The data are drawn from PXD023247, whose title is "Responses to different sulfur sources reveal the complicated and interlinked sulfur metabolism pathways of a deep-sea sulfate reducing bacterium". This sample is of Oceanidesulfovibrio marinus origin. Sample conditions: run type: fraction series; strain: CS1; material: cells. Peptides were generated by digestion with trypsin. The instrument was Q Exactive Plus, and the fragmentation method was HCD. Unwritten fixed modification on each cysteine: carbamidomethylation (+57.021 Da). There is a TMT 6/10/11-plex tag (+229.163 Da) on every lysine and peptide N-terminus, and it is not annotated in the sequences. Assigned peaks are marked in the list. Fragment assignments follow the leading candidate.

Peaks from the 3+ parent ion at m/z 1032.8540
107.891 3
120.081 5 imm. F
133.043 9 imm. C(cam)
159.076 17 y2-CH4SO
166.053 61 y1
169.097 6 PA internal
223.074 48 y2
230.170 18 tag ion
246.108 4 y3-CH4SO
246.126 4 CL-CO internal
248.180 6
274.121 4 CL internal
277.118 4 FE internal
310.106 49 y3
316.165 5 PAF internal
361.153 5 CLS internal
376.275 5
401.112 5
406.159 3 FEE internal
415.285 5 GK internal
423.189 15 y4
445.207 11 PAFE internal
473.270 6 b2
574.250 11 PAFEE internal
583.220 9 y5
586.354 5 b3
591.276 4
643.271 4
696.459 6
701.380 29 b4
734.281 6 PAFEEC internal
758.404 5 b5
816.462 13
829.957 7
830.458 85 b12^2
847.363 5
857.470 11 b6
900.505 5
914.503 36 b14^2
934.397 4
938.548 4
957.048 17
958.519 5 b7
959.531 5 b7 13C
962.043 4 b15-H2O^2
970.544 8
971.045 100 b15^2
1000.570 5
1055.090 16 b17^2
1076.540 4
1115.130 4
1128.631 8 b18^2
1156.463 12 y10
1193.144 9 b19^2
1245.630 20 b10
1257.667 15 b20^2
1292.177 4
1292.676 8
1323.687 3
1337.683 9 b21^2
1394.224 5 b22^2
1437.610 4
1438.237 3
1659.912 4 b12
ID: GWLDGVTTADGKPALPAFEECLSGM(ox)
Confidence in the match: confident
Modifications: oxidation on M25
Calculated monoisotopic mass: 3095.5350 Da
Intensity explained: 84%
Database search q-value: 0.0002